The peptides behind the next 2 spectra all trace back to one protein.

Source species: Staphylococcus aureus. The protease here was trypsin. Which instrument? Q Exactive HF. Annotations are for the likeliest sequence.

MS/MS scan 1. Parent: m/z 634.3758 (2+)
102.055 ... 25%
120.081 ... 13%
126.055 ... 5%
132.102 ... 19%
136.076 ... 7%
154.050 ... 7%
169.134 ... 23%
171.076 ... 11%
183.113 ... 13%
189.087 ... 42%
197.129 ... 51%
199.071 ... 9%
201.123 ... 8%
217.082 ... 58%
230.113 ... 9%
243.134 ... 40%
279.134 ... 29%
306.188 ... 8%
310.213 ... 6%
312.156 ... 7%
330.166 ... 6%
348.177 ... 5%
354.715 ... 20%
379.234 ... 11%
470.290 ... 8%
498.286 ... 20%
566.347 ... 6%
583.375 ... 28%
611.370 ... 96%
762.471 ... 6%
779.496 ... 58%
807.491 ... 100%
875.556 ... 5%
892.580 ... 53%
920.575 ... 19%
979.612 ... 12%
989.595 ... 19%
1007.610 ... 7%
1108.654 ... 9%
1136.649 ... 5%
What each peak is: 132.102 = y1 | 348.177 = y3 | 498.286 = b4 | 611.370 = b5 | 306.188 = b5^2+ | 354.715 = b6^2+ | 807.491 = b7 | 920.575 = b8 | 1007.610 = b9 | 1136.649 = b10 | 243.134 = y2-H2O | 330.166 = y3-H2O | 989.595 = b9-H2O | 470.290 = a4 | 583.375 = a5 | 779.496 = a7 | 892.580 = a8 | 979.612 = a9 | 1108.654 = a10 | 169.134 = internal PV-CO | 183.113 = internal IS-H2O | 189.087 = internal SE-CO | 197.129 = internal PV | 199.071 = internal SE-H2O | 201.123 = internal IS | 217.082 = internal SE | 310.213 = internal IPV | 102.055 = Imm-E
Top candidate: RPMIIPVISEI
Estimated probability: 99%

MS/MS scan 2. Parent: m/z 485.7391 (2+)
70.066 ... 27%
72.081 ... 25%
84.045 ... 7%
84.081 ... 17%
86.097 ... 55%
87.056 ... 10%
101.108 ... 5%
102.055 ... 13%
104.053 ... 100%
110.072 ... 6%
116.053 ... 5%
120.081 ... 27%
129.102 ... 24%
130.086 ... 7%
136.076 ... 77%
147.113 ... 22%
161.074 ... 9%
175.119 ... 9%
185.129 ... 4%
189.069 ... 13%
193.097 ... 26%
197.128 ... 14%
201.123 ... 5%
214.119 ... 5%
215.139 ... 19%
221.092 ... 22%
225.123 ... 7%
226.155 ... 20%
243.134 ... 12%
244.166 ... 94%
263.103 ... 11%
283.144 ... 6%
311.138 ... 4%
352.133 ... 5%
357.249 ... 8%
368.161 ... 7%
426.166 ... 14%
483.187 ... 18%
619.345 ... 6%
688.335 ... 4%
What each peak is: 147.113 = y1 | 244.166 = y2 | 357.249 = y3 | 619.345 = y5 | 189.069 = b2 | 352.133 = b3 | 129.102 = y1-H2O | 130.086 = y1-NH3 | 226.155 = y2-H2O | 161.074 = a2 | 193.097 = internal GY-CO | 221.092 = internal GY | 263.103 = internal FD | 283.144 = internal YF-CO | 311.138 = internal YF | 368.161 = internal GYF | 426.166 = internal YFD | 483.187 = internal GYFD | 70.066 = Imm-P | 84.081 = Imm-K-NH3 | 86.097 = Imm-L/I | 101.108 = Imm-K | 104.053 = Imm-M | 120.081 = Imm-F | 136.076 = Imm-Y
Top candidate: MGYFDIPK
Estimated probability: 99%

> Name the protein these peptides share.
Ribonuclease J 2 (rnj2, Q99UJ7).

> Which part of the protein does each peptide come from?
MGYFDIPK (272-279), RPMIIPVISEI (547-557).

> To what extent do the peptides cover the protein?
That is 19 of 557 residues, so 3%.